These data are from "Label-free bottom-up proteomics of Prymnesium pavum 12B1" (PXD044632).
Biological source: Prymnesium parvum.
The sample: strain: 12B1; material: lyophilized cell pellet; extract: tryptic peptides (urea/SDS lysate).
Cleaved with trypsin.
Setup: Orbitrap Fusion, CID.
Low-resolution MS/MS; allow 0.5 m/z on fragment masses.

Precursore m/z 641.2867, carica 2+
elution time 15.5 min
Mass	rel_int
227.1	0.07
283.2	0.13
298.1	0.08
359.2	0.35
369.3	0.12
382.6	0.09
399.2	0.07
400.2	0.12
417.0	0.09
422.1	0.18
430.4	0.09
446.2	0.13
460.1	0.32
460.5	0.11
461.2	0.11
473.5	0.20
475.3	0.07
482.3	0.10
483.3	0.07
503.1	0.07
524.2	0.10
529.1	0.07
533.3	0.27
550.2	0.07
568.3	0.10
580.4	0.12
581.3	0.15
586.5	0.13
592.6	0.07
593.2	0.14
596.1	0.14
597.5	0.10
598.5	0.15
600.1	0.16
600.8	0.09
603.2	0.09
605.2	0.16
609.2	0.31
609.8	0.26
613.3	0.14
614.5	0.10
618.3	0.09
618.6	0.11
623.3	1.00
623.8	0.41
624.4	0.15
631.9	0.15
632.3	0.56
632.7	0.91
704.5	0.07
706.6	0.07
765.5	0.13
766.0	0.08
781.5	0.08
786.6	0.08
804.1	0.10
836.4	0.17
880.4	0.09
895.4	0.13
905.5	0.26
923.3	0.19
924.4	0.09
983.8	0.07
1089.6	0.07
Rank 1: SEAGTAM[Oxidation]SATPSR
Est. probability: 99%
Other candidates: none in contention
Monoisotopic mass: 1280.5667 Da; Precursor mass error: -6.1 ppm; Explained intensity: 24%; Backbone bonds with an ion: 5 of 12; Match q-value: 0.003; Source protein: Cell division cycle 5-like protein (AB1Y20_020707, A0AB34K070); Protein positions: 441-453; Taxon: Prymnesium parvum; Precursor neutral mass: 1280.559 Da; Order not shown by the fragments: S1-E2, A3-T5, A6-M7, S8-A9, P11-R13
Marked peaks: [(632.7, "p-H2O++"), (359.2, "y3"), (460.1, "y4"), (533.3, "y11++"), (923.3, "b10"), (836.4, "y8"), (446.2, "b5"), (924.4, "b10 iso1"), (618.3, "y6")]